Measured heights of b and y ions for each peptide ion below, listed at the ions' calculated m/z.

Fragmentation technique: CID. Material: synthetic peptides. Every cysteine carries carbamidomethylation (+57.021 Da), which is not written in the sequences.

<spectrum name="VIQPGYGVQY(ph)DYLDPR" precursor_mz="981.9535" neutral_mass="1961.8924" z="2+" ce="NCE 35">
<mz_array>341.218 387.199 500.283 658.356 663.346 763.322 778.373 811.848 814.446 875.877 932.419 942.504 1021.403 1149.461 1185.534 1248.530 1300.561 1305.551 1463.624 1468.614 1576.708 1622.689 1691.735</mz_array>
<intensity_array>20 20 10 40 30 20 20 999 40 150 40 20 30 40 10 20 20 110 10 20 40 200 140</intensity_array>
<assignment>"b3" "y3" "y4" "b6" "y5" "y12(2+)" "y6" "y13(2+)" "b8" "y14(2+)" "y15(2+)" "b9" "y7" "y8" "b10" "y9" "b11" "y10" "b12" "y11" "b13" "y13" "b14"</assignment>
</spectrum>

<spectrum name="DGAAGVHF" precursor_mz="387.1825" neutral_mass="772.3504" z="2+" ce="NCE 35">
<mz_array>166.086 173.056 244.093 265.640 301.158 303.145 304.643 315.130 329.669 372.151 402.214 459.235 471.220 530.272 601.309 608.279</mz_array>
<intensity_array>160 260 559 30 40 160 40 380 30 140 110 909 60 999 140 50</intensity_array>
<assignment>"y1" "b2" "b3" "y5(2+)" "y6(2+)" "y2" "b7(2+)" "b4" "y7(2+)" "b5" "y3" "y4" "b6" "y5" "y6" "b7"</assignment>
</spectrum>

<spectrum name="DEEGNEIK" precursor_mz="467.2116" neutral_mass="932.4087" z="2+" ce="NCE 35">
<mz_array>147.113 245.077 260.197 345.177 374.119 389.239 409.698 431.141 503.282 545.184 560.304 674.226 689.346 787.310</mz_array>
<intensity_array>70 509 100 20 190 70 60 50 40 20 480 80 999 110</intensity_array>
<assignment>"y1" "b2" "y2" "y6(2+)" "b3" "y3" "y7(2+)" "b4" "y4" "b5" "y5" "b6" "y6" "b7"</assignment>
</spectrum>

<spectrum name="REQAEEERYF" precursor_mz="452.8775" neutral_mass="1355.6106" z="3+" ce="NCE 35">
<mz_array>166.086 207.608 243.129 286.151 307.650 329.150 372.172 414.210 436.691 472.211 485.251 514.741 536.241 596.273 614.293 743.336 872.374</mz_array>
<intensity_array>450 30 180 80 709 100 559 360 340 50 659 230 20 999 699 619 40</intensity_array>
<assignment>"y1" "b3(2+)" "y3(2+)" "b2" "y4(2+)" "y2" "y5(2+)" "b3" "b7(2+)" "y7(2+)" "y3" "b8(2+)" "y8(2+)" "b9(2+)" "y4" "y5" "b7"</assignment>
</spectrum>

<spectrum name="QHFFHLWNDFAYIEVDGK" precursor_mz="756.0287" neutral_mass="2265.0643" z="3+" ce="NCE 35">
<mz_array>319.161 412.213 418.230 447.732 498.746 521.266 547.272 555.767 613.281 635.801 660.356 686.815 697.320 722.333 728.841 785.383 803.865 810.405 823.420 853.912 860.407 894.457 924.928 927.446 974.462 996.484 1000.981 1031.976 1041.525 1060.487 1156.552 1270.595 1456.674</mz_array>
<intensity_array>70 88 158 35 53 35 824 35 105 53 631 193 35 333 175 105 158 35 999 175 105 754 53 123 53 18 421 35 386 35 158 210 70</intensity_array>
<assignment>"y3" "y7(2+)" "y4" "y8(2+)" "b7(2+)" "y9(2+)" "y5" "b8(2+)" "b9(2+)" "y11(2+)" "y6" "b10(2+)" "b5" "b11(2+)" "y12(2+)" "y13(2+)" "b12(2+)" "b6" "y7" "y14(2+)" "b13(2+)" "y8" "b14(2+)" "y15(2+)" "b15(2+)" "b7" "y16(2+)" "b16(2+)" "y9" "b17(2+)" "y10" "y11" "y12"</assignment>
</spectrum>

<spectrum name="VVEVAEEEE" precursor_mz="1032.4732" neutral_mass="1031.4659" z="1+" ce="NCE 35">
<mz_array>328.187 427.255 498.292 535.188 606.225 627.335 705.294 756.377 834.336 885.420</mz_array>
<intensity_array>20 30 70 20 100 210 110 569 120 999</intensity_array>
<assignment>"b3" "b4" "b5" "y4" "y5" "b6" "y6" "b7" "y7" "b8"</assignment>
</spectrum>

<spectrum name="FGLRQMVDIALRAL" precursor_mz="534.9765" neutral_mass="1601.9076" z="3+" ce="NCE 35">
<mz_array>203.139 205.097 236.666 272.184 301.674 318.181 328.726 359.240 367.194 386.240 416.729 435.774 472.324 474.282 501.294 543.361 566.303 602.341 622.845 643.374 656.445 699.916 700.895 728.427 733.381 736.414 771.472 832.450 870.541 947.477 1285.741</mz_array>
<intensity_array>40 27 27 53 40 27 213 240 80 133 400 200 839 853 146 999 333 27 93 67 266 40 186 107 93 400 559 120 40 200 27</intensity_array>
<assignment>"y2" "b2" "y4(2+)" "y5(2+)" "b5(2+)" "b3" "y6(2+)" "y3" "b6(2+)" "y7(2+)" "b7(2+)" "y8(2+)" "y4" "b4" "y9(2+)" "y5" "b10(2+)" "b5" "b11(2+)" "y11(2+)" "y6" "y12(2+)" "b12(2+)" "y13(2+)" "b6" "b13(2+)" "y7" "b7" "y8" "b8" "y11"</assignment>
</spectrum>

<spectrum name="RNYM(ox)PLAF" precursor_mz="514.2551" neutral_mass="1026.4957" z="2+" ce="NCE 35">
<mz_array>166.086 237.123 271.151 339.655 350.207 396.197 431.716 434.215 447.260 581.250 594.296 757.359 791.387 862.424</mz_array>
<intensity_array>210 130 20 10 10 140 999 30 300 320 20 20 210 509</intensity_array>
<assignment>"y1" "y2" "b2" "b5(2+)" "y3" "b6(2+)" "b7(2+)" "b3" "y4" "b4" "y5" "y6" "b6" "b7"</assignment>
</spectrum>